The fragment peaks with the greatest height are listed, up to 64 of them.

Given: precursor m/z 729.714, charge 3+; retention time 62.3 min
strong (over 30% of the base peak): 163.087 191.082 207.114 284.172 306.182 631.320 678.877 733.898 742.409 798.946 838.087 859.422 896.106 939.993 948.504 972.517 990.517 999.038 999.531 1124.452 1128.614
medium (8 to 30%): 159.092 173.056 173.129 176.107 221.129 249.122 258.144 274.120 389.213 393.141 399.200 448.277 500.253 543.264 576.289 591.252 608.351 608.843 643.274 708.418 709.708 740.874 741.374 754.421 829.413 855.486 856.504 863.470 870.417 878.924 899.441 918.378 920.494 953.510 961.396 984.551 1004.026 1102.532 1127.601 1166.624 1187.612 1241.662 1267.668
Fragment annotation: 859.422 -> y7, 999.531 -> y17++ iso1, 948.504 -> y16++, 163.087 -> a1, 631.320 -> y5, 999.038 -> y17++, 742.409 -> y12++, 972.517 -> y8, 798.946 -> y13++, 191.082 -> b1, 939.993 -> y16-NH3++, 990.517 -> y17-NH3++, 733.898 -> y12-NH3++, 591.252 -> b5, 500.253 -> y4-NH3, 274.120 -> b2-H2O, 1102.532 -> b9, 543.264 -> b9-NH3++, 258.144 -> y2-NH3, 389.213 -> y3
Potential peptides:
* [Carbamyl]-FTGNQIQNRIIEVNQNQK, 99%
Intensity explained: 48%
Protein match: Transcription intermediary factor 1-alpha (TRIM24, O15164)
Position in protein: 286-303
Species: Homo sapiens
Observed mass: 2186.120 Da
Order taken from the database: G3-Q5, Q7-R9, E12-V13, N14-Q15, N16-K18

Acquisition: Sample species: Homo sapiens. Experimental condition: strain: U2OS; treatment: untreated; time: 0 h; extract: His10-SUMO-2 conjugate purification (denaturing). Peptides were produced with trypsin as the protease. Fragmentation by HCD.